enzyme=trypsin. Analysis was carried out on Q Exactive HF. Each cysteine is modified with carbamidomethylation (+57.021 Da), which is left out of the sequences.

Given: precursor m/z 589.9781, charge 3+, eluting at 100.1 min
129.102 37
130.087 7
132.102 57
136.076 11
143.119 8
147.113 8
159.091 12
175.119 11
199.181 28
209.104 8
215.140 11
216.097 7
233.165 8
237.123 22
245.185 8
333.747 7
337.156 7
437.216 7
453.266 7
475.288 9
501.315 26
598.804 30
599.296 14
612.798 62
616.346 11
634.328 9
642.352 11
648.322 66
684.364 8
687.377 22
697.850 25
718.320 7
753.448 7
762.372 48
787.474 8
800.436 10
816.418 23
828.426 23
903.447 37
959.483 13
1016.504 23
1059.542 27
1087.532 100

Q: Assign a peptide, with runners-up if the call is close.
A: DRVIASWMGAHAVELL, probability 99%

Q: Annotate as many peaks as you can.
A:
y1: 132.102
imm(W): 159.091
int(AH): 209.104
y2: 245.185
int(HAVE): 437.216
b11^2: 612.798
b6: 642.352
b12^2: 648.322
b13^2: 697.850
b14^2: 762.372
a7: 800.436
b7: 828.426
b8: 959.483
b9: 1016.504
a10: 1059.542
b10: 1087.532

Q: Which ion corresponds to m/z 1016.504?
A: The peak at m/z 1016.504 belongs to b9, i.e. the first 9 residues (DRVIASWMG), charge 1+.

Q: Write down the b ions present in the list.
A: b6, b7, b8, b9, b10, b11, b12, b13 and b14.